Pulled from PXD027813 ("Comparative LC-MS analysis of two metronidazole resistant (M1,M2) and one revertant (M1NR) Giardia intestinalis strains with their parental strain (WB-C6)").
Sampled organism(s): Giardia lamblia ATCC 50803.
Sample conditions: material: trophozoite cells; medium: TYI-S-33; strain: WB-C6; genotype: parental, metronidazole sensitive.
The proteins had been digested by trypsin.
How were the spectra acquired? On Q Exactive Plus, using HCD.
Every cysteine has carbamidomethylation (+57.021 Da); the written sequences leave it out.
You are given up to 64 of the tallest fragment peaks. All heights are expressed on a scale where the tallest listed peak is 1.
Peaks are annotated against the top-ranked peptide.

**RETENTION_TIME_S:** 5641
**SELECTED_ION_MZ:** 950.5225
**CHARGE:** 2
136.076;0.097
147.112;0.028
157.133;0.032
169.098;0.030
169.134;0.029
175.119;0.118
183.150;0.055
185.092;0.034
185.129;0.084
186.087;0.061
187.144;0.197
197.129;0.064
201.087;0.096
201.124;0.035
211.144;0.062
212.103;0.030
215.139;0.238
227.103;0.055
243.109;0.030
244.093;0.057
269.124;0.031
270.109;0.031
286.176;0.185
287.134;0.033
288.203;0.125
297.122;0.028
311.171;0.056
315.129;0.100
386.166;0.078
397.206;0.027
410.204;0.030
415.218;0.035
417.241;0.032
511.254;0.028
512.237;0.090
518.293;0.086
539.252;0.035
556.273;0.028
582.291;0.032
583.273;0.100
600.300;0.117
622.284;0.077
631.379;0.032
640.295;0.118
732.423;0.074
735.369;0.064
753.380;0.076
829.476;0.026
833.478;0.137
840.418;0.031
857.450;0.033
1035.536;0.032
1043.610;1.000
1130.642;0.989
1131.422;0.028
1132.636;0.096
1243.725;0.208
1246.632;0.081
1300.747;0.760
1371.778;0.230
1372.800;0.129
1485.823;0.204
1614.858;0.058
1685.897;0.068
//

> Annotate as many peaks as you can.
175.119 is y1, 288.203 is y2, 417.241 is y3, 518.293 is y4, 631.379 is y5, 732.423 is y6, 833.478 is y7, 1043.610 is y9, 1130.642 is y10, 1243.725 is y11, 1300.747 is y12, 1371.778 is y13, 1485.823 is y14, 1614.858 is y15, 1685.897 is y16, 215.139 is b2, 286.176 is b3, 415.218 is b4, 600.300 is b6, 197.129 is b2-H2O, 397.206 is b4-H2O, 511.254 is b5-H2O, 512.237 is b5-NH3, 582.291 is b6-H2O, 583.273 is b6-NH3, 640.295 is b7-NH3, 753.380 is b8-NH3, 840.418 is b9-NH3, 187.144 is a2, 157.133 is int(LA-CO), 183.150 is int(PI-CO), 185.092 is int(SP), 185.129 is int(LA), 186.087 is int(NA), 201.087 is int(AE), 201.124 is int(LS), 211.144 is int(PI), 243.109 is int(NAG), 244.093 is int(EN), 297.122 is int(AEN-H2O), 315.129 is int(AEN), 386.166 is int(AENA)

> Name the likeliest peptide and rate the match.
TLAENAGLSPITTLTELR - confident, 99%

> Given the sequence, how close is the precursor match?
The expected m/z is 950.5229, making the error -0.5 ppm.

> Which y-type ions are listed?
y1, y2, y3, y4, y5, y6, y7, y9, y10, y11, y12, y13, y14, y15 and y16.

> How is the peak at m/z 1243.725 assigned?
You are looking at y11 at m/z 1243.725, which corresponds to the last 11 residues (LSPITTLTELR), charge 1+.